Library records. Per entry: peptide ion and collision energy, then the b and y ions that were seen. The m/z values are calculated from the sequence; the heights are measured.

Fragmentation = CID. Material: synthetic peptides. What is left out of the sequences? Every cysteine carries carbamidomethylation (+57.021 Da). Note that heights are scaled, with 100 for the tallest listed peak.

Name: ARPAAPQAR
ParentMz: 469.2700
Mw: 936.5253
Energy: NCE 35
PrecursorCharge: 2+
mz_array: [175.1190, 228.1455, 234.1399, 236.1373, 246.1561, 271.6559, 282.6663, 307.1745, 325.1983, 346.6956, 355.7008, 374.2146, 382.2141, 396.2354, 433.7514, 471.2674, 542.3045, 564.3253, 613.3416, 692.3839, 710.3944, 763.4210]
intensity_array: [12, 19, 1, 1, 2, 1, 1, 1, 3, 4, 26, 2, 6, 6, 12, 1, 7, 4, 3, 8, 100, 14]
ion: ["y1", "b2", "b5++", "y4++", "y2", "y5++", "b6++", "y6++", "b3", "b7++", "y7++", "y3", "b8++", "b4", "y8++", "y4", "y5", "b6", "y6", "b7", "y7", "b8"]

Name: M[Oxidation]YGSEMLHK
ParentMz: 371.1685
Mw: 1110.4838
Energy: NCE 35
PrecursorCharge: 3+
mz_array: [142.5895, 147.1128, 199.1315, 264.6518, 284.1717, 311.1060, 329.1731, 397.2558, 401.1998, 455.1595, 482.7315, 483.1964, 528.2963, 584.2021, 657.3389, 715.2426, 744.3709, 801.3923, 828.3267]
intensity_array: [1, 11, 24, 39, 11, 8, 100, 19, 82, 3, 27, 31, 11, 8, 2, 1, 1, 1, 1]
ion: ["y2++", "y1", "y3++", "y4++", "y2", "b2", "y5++", "y3", "y7++", "b4", "y8++", "b8++", "y4", "b5", "y5", "b6", "y6", "y7", "b7"]

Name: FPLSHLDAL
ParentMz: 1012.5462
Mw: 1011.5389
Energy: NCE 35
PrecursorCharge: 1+
mz_array: [358.2125, 431.2500, 445.2445, 568.3090, 582.3035, 655.3409, 695.3875, 768.4250, 810.4145, 865.4778, 881.4516]
intensity_array: [1, 1, 1, 15, 15, 31, 48, 10, 67, 7, 100]
ion: ["b3", "y4", "b4", "y5", "b5", "y6", "b6", "y7", "b7", "y8", "b8"]

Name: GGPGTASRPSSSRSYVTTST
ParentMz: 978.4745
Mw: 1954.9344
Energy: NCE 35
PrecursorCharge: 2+
mz_array: [308.1452, 370.1721, 409.1929, 434.7172, 441.2092, 478.2332, 508.2613, 521.7493, 528.2413, 588.2806, 599.7998, 636.8069, 643.3158, 671.3246, 684.3423, 714.8575, 724.8475, 758.3567, 758.3735, 774.3817, 781.3951, 793.8921, 824.9055, 844.4159, 868.4272, 872.9266, 875.4294, 914.4578, 918.9454, 921.4531, 949.9637, 955.4592, 1001.4898, 1042.4912, 1088.5219, 1175.5538, 1198.5923, 1272.6067, 1285.6244, 1428.7078, 1515.7397, 1586.7769, 1687.8246, 1749.8514]
intensity_array: [1, 1, 2, 1, 2, 1, 1, 1, 3, 1, 23, 1, 10, 1, 44, 6, 10, 8, 8, 9, 3, 14, 5, 9, 5, 4, 13, 6, 59, 14, 7, 6, 6, 4, 9, 3, 4, 100, 1, 1, 1, 1, 1, 1]
ion: ["y3", "b5", "y4", "b10++", "b6", "b11++", "y5", "b12++", "b7", "y11++", "b13++", "y12++", "b14++", "y6", "b8", "y13++", "b15++", "y7", "y14++", "b16++", "b9", "y15++", "b17++", "y16++", "b10", "y17++", "b18++", "y8", "b19++", "y18++", "y19++", "b11", "y9", "b12", "y10", "y11", "b13", "y12", "b14", "y13", "y14", "y15", "y16", "b18"]

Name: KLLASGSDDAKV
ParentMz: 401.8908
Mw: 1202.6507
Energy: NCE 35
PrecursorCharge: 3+
mz_array: [118.0863, 159.1128, 178.1388, 216.6263, 242.1863, 246.1812, 257.1734, 274.1397, 317.2183, 317.6558, 329.2001, 346.1665, 355.2704, 386.7136, 389.6825, 425.2010, 426.3075, 432.2453, 444.2271, 479.7456, 481.7431, 513.3395, 538.2852, 543.7931, 547.2722, 570.3610, 634.3043, 657.3930, 691.3257, 772.4199, 778.3577, 849.3948, 887.4469, 958.4840, 962.4789, 1086.5790]
intensity_array: [1, 1, 1, 1, 2, 2, 1, 4, 4, 4, 3, 3, 3, 13, 22, 2, 4, 19, 2, 2, 4, 4, 3, 15, 100, 2, 1, 2, 1, 1, 1, 1, 1, 1, 1, 1]
ion: ["y1", "y3++", "b3++", "y4++", "b2", "y2", "b5++", "y5++", "y3", "y6++", "b7++", "y7++", "b3", "b8++", "y8++", "y9++", "b4", "y4", "b9++", "b10++", "y10++", "b5", "y11++", "b11++", "y5", "b6", "y6", "b7", "y7", "b8", "y8", "y9", "b9", "b10", "y10", "b11"]

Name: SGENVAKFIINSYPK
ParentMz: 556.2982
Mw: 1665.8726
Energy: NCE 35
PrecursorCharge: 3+
mz_array: [204.1181, 244.1656, 274.1034, 304.6556, 343.6770, 361.1976, 388.1463, 407.2289, 417.7396, 473.7533, 487.2147, 491.2738, 494.2609, 530.2953, 587.3168, 590.8398, 608.3038, 630.8328, 640.3741, 686.3468, 697.3956, 712.3644, 721.3879, 760.8908, 761.9169, 790.4276, 833.4152, 834.4720, 946.4993, 981.5404, 1059.5834, 1180.6725, 1260.6583, 1279.7408, 1393.7838]
intensity_array: [1, 8, 4, 3, 3, 21, 5, 9, 19, 39, 20, 6, 30, 29, 7, 80, 62, 15, 20, 9, 48, 12, 100, 6, 15, 11, 34, 18, 22, 5, 3, 1, 1, 1, 1]
ion: ["y3++", "y2", "b3", "y5++", "b7++", "y6++", "b4", "y3", "y7++", "b9++", "b5", "y8++", "y4", "b10++", "b11++", "y10++", "y5", "b12++", "y11++", "b7", "y12++", "b13++", "y6", "b14++", "y13++", "y14++", "b8", "y7", "b9", "y8", "b10", "y10", "b12", "y11", "y12"]

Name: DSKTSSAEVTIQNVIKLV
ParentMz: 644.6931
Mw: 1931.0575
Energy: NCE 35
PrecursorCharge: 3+
mz_array: [203.0663, 231.1703, 260.1241, 286.2125, 331.1612, 339.1587, 343.2340, 359.2653, 407.2633, 432.2089, 453.2142, 472.3493, 503.7380, 514.3292, 519.2409, 560.2800, 563.8633, 571.4178, 606.2729, 624.3093, 628.3846, 677.3101, 681.3308, 685.4607, 707.4192, 730.8650, 750.9352, 787.4070, 801.4590, 806.3527, 813.5193, 851.4545, 865.5065, 905.4211, 907.9965, 909.0226, 926.6033, 1006.4688, 1027.6510, 1119.5529, 1126.7194, 1247.6113, 1361.6543, 1460.7228, 1573.8068]
intensity_array: [1, 4, 1, 1, 1, 1, 2, 6, 1, 1, 2, 5, 3, 4, 2, 7, 3, 11, 43, 5, 6, 1, 2, 2, 1, 5, 1, 68, 4, 2, 2, 100, 1, 3, 62, 12, 1, 2, 2, 1, 1, 1, 1, 1, 1]
ion: ["b2", "y2", "b5++", "y5++", "b3", "b7++", "y6++", "y3", "y7++", "b4", "b9++", "y4", "b10++", "y9++", "b5", "b11++", "y10++", "y5", "b6", "b12++", "y11++", "b7", "b13++", "y6", "y13++", "b14++", "y14++", "b15++", "y15++", "b8", "y7", "b16++", "y16++", "b9", "b17++", "y17++", "y8", "b10", "y9", "b11", "y10", "b12", "b13", "b14", "b15"]

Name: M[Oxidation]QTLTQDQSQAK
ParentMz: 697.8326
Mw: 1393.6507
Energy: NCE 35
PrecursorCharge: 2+
mz_array: [218.1499, 276.1013, 346.2085, 377.1489, 433.2405, 453.2198, 490.2330, 560.2856, 561.2991, 591.2807, 624.3149, 676.3260, 719.3392, 804.3846, 834.3662, 905.4323, 962.4247, 1018.5164, 1049.4568, 1119.5641, 1177.5154, 1247.6227, 1248.5525]
intensity_array: [5, 22, 3, 16, 21, 1, 16, 3, 20, 11, 3, 46, 6, 37, 14, 100, 7, 47, 6, 50, 10, 1, 11]
ion: ["y2", "b2", "y3", "b3", "y4", "y8++", "b4", "y10++", "y5", "b5", "y11++", "y6", "b6", "y7", "b7", "y8", "b8", "y9", "b9", "y10", "b10", "y11", "b11"]

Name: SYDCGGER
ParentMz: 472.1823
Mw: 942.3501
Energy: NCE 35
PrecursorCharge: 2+
mz_array: [175.1190, 209.6059, 251.1026, 289.6212, 304.1616, 347.1347, 361.1830, 366.1296, 418.2045, 428.6663, 526.1602, 578.2351, 583.1817, 640.2031, 693.2621, 769.2457, 856.3254]
intensity_array: [3, 1, 25, 1, 1, 4, 3, 14, 16, 7, 5, 21, 2, 1, 100, 2, 1]
ion: ["y1", "y4++", "b2", "y5++", "y2", "y6++", "y3", "b3", "y4", "y7++", "b4", "y5", "b5", "b6", "y6", "b7", "y7"]

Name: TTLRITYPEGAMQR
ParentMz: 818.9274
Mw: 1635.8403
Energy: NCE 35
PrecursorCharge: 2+
mz_array: [303.1775, 316.1867, 425.2451, 434.2180, 472.2878, 476.2213, 505.2551, 538.2928, 562.2766, 566.8035, 583.2872, 585.3719, 602.3220, 661.3377, 686.4196, 691.3192, 717.8798, 731.8716, 768.4036, 788.3719, 849.4828, 946.5356, 951.4353, 1052.4829, 1075.5782, 1132.5997, 1165.5670, 1203.6368, 1321.6681, 1334.6772, 1434.7522, 1462.7358, 1535.7999]
intensity_array: [3, 1, 2, 4, 16, 2, 3, 3, 69, 3, 3, 6, 6, 7, 10, 7, 10, 6, 9, 100, 29, 2, 28, 36, 56, 8, 32, 13, 1, 12, 4, 18, 1]
ion: ["y2", "b3", "b7++", "y3", "b4", "y8++", "y4", "b9++", "y5", "b10++", "y10++", "b5", "b11++", "y11++", "b6", "y6", "y12++", "b13++", "y13++", "y7", "b7", "b8", "y8", "y9", "b9", "b10", "y10", "b11", "y11", "b12", "y12", "b13", "y13"]

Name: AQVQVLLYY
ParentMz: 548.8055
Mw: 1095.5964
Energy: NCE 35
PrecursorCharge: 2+
mz_array: [182.0812, 200.1030, 299.1714, 345.1445, 458.2286, 526.2984, 571.3126, 639.3824, 670.3810, 752.4665, 798.4396, 897.5081, 915.5298, 1025.5667]
intensity_array: [74, 3, 4, 7, 88, 100, 2, 4, 24, 6, 4, 19, 64, 1]
ion: ["y1", "b2", "b3", "y2", "y3", "b5", "y4", "b6", "y5", "b7", "y6", "y7", "b8", "y8"]

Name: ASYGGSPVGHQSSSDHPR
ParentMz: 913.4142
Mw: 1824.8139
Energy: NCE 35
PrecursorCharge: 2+
mz_array: [272.1717, 322.1397, 379.1612, 409.2306, 457.2118, 523.2147, 524.2576, 554.2499, 611.2896, 620.2675, 652.3105, 695.8265, 698.3217, 719.3359, 724.3373, 752.8480, 776.3574, 777.8320, 785.3536, 826.3584, 834.3797, 1041.4749, 1050.4712, 1107.4926, 1128.5068, 1206.5610, 1215.5389, 1302.5709, 1303.6138, 1390.6459, 1417.5979, 1504.6887, 1554.6567, 1651.7096]
intensity_array: [5, 1, 1, 82, 1, 3, 3, 8, 2, 2, 41, 28, 13, 6, 5, 22, 6, 6, 38, 4, 48, 27, 17, 59, 7, 10, 6, 6, 58, 4, 100, 1, 27, 5]
ion: ["y2", "b3", "b4", "y3", "b10++", "b6", "y4", "y10++", "y5", "b7", "y12++", "y13++", "y6", "b8", "y14++", "y15++", "b9", "b16++", "y7", "b17++", "y16++", "b11", "y9", "y10", "b12", "y11", "b13", "b14", "y12", "y13", "b15", "y15", "b16", "b17"]